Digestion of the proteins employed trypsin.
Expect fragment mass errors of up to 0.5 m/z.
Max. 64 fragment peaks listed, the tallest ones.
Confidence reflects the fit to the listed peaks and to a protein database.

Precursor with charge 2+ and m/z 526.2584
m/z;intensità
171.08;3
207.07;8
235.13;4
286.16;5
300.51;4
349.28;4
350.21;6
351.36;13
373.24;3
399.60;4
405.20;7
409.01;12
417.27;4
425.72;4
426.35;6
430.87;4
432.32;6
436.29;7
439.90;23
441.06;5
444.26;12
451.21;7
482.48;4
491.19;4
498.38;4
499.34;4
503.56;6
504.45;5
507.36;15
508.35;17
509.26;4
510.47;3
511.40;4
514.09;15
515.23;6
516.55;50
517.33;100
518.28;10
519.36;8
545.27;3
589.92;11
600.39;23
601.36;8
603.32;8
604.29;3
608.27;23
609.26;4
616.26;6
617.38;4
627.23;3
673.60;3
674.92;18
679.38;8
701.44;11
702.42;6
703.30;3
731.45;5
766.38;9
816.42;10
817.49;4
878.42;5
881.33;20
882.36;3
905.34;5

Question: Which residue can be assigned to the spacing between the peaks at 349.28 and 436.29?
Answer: The distance between the peaks is 87.01, which fits the residue mass of serine (S), 87.03.

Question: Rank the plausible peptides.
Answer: GLDSATASMAK
ID confidence: 0.99
Next best: n/a

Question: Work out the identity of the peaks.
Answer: y3 = 349.28; y4 = 436.29; y5 = 507.36; y6 = 608.27; y7 = 679.38; y8 = 766.38; y9 = 881.33; b2 = 171.08; b3 = 286.16; b4 = 373.24; b5 = 444.26; b6 = 545.27; b7 = 616.26; b10 = 905.34; b9-H2O = 816.42; p-H2O^2 = 517.33; y6 M+1 = 609.26; b9-H2O M+1 = 817.49; y9 M+1 = 882.36